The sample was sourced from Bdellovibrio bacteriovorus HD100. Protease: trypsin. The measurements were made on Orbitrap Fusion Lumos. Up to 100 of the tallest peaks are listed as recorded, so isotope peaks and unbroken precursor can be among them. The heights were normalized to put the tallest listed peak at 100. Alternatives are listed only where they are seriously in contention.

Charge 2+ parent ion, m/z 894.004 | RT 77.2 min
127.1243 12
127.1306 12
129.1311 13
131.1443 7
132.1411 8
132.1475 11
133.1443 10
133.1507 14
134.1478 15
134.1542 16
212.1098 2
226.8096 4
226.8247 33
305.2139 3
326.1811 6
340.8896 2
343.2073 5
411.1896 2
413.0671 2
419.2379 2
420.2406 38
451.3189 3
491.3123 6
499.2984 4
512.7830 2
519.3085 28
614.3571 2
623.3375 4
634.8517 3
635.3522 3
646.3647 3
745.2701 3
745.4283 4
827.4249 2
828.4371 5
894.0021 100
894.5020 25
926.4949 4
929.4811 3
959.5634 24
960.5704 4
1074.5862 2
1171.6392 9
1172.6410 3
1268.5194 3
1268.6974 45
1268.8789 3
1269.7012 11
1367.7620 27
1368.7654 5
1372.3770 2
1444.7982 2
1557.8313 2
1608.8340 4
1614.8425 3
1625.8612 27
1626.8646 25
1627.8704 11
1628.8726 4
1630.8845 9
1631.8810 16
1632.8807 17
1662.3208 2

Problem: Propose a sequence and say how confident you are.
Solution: (tmtpro)-DVPPDTIVFGVPAR
Confidence in the match: confident
Other possibilities: none

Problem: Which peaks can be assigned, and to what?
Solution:
343.21  y3
499.30  y5
646.36  y6
745.43  y7
959.56  y9
1074.59  y10
1171.64  y11
1268.70  y12
634.85  y12^2
1367.76  y13
420.24  b1
519.31  b2
828.44  b5
929.48  b6
1444.80  b11
326.18  y3-NH3
491.31  a2
894.00  prec^2
623.34  internal-PPDTIV
305.21  intact tag
127.12  reporter ion
127.13  reporter ion
129.13  reporter ion
131.14  reporter ion
132.14  reporter ion
132.15  reporter ion
133.14  reporter ion
133.15  reporter ion
134.15  reporter ion
134.15  reporter ion
635.35  y12^2 iso1
894.50  prec^2 iso1
960.57  y9 iso1
1172.64  y11 iso1
1269.70  y12 iso1
1368.77  y13 iso1

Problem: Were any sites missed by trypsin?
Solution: None present.

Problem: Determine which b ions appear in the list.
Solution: b1, b2, b5, b6 and b11.

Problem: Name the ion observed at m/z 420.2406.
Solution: m/z 420.2406 is identified as b1, representing the first residue (D), charge 1+.

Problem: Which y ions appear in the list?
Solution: y3, y5, y6, y7, y9, y10, y11, y12 and y13.